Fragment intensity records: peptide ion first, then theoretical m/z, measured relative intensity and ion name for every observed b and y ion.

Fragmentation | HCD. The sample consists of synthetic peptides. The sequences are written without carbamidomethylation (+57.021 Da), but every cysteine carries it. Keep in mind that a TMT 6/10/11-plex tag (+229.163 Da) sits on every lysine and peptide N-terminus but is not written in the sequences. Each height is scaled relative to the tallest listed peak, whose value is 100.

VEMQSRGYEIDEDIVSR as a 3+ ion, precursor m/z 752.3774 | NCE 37
175.119,37 y1
262.151,8 y2
329.239,19 b1
361.219,6 y3
458.281,20 b2
474.303,65 y4
480.760,12 b6++
589.322,24 b3
655.324,22 b9++
711.866,8 b10++
717.380,15 b4
718.373,35 y6
769.380,40 b11++
769.876,44 y13++
804.412,5 b5
833.400,20 y7
833.901,9 b12++
891.414,100 b13++
899.425,8 y15++
946.484,16 y8
947.956,11 b14++
963.947,12 y16++
1041.007,8 b16++
1075.527,9 y9
1238.590,4 y10
1295.611,8 y11

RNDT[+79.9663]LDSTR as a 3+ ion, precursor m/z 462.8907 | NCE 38
175.119,45 y1
193.639,11 b1++
250.661,12 b2++
276.167,6 y2
308.174,100 b3++
363.199,66 y3
386.271,5 b1
478.226,63 y4
500.314,5 b2
512.737,4 b6++
591.310,31 y5

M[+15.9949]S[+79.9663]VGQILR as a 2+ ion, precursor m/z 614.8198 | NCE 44
175.119,100 y1
288.203,13 y2
377.206,4 b1
401.287,7 y3
529.346,3 y4
586.367,12 y5
685.436,16 y6
828.352,2 b5

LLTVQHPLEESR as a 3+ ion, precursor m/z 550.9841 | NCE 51
175.119,30 y1
262.151,49 y2
343.254,98 b1
391.194,13 y3
456.338,87 b2
520.236,13 y4
557.386,100 b3
633.320,20 y5
656.454,17 b4
730.373,27 y6
784.513,7 b5
867.432,2 y7

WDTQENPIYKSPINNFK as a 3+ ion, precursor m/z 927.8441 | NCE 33
376.276,44 y1
416.250,22 b1
523.344,22 y2
531.276,67 b2
632.324,11 b3
637.387,22 y3
703.432,22 y8++
751.430,33 y4
760.383,22 b4
784.964,44 y9++
867.467,100 b10++
889.425,33 b5
890.032,67 y11++
910.983,89 b11++
947.054,22 y12++
961.567,89 y6
1003.468,56 b6
1016.051,11 b13++
1048.599,56 y7
1073.073,11 b14++
1126.128,33 y15++
1183.641,11 y16++
1213.605,11 b8

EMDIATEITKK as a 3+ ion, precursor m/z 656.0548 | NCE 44
359.213,47 b1
367.270,2 y2++
376.276,31 y1
417.794,5 y3++
474.336,4 y4++
490.253,11 b2
538.858,3 y5++
589.381,7 y6++
605.280,100 b3
624.900,7 y7++
681.442,5 y8++
718.364,24 b4
733.534,7 y2
789.401,15 b5
804.476,3 y10++
834.581,11 y3
890.449,8 b6
947.665,5 y4
1019.492,13 b7
1076.708,4 y5
1132.576,4 b8
1177.756,4 y6
1248.793,3 y7

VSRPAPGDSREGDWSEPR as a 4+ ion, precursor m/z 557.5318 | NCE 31
175.119,5 y1
272.172,69 y2
286.690,12 b3++
370.734,2 b5++
418.237,2 b10+++
461.251,1 b11+++
488.246,3 y4
496.555,2 y13+++
505.285,66 b8++
518.601,35 b13+++
548.801,1 b9++
580.627,1 b14+++
609.638,5 b15+++
609.779,54 y10++
652.652,100 b16+++
674.326,15 y5
685.003,3 b17+++
695.803,1 y12++
744.329,10 y13++
828.374,9 y15++
846.374,1 y7
975.417,1 y8